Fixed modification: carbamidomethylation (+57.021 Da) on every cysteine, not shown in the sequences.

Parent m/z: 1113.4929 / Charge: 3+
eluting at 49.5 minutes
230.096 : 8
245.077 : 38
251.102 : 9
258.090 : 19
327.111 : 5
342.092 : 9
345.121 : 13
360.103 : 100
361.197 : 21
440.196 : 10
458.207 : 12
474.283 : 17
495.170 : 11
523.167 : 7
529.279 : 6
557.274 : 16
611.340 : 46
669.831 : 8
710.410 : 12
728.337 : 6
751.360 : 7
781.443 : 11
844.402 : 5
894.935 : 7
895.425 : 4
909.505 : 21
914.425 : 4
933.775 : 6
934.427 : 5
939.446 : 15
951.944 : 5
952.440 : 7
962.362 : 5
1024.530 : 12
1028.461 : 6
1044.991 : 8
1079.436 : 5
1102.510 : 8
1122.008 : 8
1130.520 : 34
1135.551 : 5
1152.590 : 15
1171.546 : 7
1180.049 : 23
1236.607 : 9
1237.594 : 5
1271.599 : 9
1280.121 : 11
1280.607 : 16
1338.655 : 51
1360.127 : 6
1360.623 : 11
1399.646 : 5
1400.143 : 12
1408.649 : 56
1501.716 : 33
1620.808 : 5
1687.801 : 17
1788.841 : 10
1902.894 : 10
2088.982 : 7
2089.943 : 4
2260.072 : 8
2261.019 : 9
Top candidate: DEDYPCSLVGNWNTWYGEQDQAVHLWR
Assignment confidence: 0.99
Formula: C149H204N40O47S | Theoretical neutral mass: 3337.4523 Da | Source protein: Protein NipSnap homolog 1 (NIPSNAP1, Q9BPW8) | Protein's organism: Homo sapiens | Measured neutral mass: 3337.457 Da
Fragment annotation: 230.10 [internal PC-CO]; 245.08 [b2]; 258.09 [internal PC]; 327.11 [internal PCS-H2O]; 342.09 [b3-H2O]; 345.12 [internal PCS]; 360.10 [b3]; 361.20 [y2]; 458.21 [internal PCSL]; 474.28 [y3]; 495.17 [a4]; 523.17 [b4]; 557.27 [internal PCSLV]; 611.34 [y4]; 669.83 [y11++]; 710.41 [y5]; 751.36 [y12++]; 781.44 [y6]; 844.40 [y13++]; 894.94 [y14++]; 909.51 [y7]; 951.94 [y15++]; 952.44 [y15++ M+1]; 962.36 [b8-H2O]; 1024.53 [y8]; 1044.99 [y16++]; 1079.44 [b9]; 1122.01 [y18-NH3++]; 1130.52 [y18++]; 1135.55 [y9-NH3]; 1152.59 [y9]; 1171.55 [y19-NH3++]; 1180.05 [y19++]; 1236.61 [y20++]; 1271.60 [y21-NH3++]; 1280.12 [y21++]; 1338.66 [y11]; 1360.13 [y22++]; 1360.62 [y22++ M+1]; 1399.65 [y23-H2O++]; 1400.14 [y23-NH3++]; 1408.65 [y23++]; 1501.72 [y12]; 1687.80 [y13]; 1788.84 [y14]; 1902.89 [y15]; 2088.98 [y16]

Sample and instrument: Sample origin: Homo sapiens. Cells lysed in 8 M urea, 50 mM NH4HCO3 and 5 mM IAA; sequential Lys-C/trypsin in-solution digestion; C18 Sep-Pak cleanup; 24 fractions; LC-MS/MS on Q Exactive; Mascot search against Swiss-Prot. Sample details: run type: fraction series; strain: Hep3B; material: cells; health: hepatocellular carcinoma; method: Q Exactive, data-dependent LC-MS/MS; fraction: fraction 10. How were the ions fragmented? By HCD.